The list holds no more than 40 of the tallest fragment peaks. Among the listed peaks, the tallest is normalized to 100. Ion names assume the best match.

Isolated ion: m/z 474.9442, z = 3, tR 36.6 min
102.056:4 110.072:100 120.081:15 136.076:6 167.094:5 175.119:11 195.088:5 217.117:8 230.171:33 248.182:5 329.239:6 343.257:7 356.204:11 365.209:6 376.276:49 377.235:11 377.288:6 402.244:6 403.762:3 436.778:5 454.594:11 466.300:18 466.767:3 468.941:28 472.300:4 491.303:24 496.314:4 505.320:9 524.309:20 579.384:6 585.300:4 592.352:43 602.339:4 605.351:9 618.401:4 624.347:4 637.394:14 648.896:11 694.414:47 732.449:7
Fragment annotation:
m/z 376.276: y1 +K(+229.16)
m/z 491.303: y2 +D
m/z 592.352: y3 +T
m/z 365.209: y4^2 +H
m/z 524.309: b2 +(+229.16)-FF
m/z 637.394: b3 +L
m/z 694.414: b4 +G
m/z 466.767: b6^2 +HT
m/z 356.204: y4-18^2
m/z 496.314: a2
m/z 468.941: parent-18^3
m/z 167.094: internal GH-28
m/z 195.088: internal GH
m/z 110.072: H immonium
m/z 120.081: F immonium
m/z 230.171: intact tag
Match: (+229.16)-FFLGHTDK(+229.16) (confidence 99%)
Explained intensity: 71%
Bond coverage: 6 of 7
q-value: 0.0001
Observed mass: 1421.811 Da
Residues whose order the peaks leave open: F1-F2

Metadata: Biological source: Rattus norvegicus. Sample conditions: material: adenohypophysis; multiplexed conditions: negative control and GnRH (gonadorelin) treated. enzyme=trypsin. The spectra come from Q Exactive HF, and fragmentation was by HCD.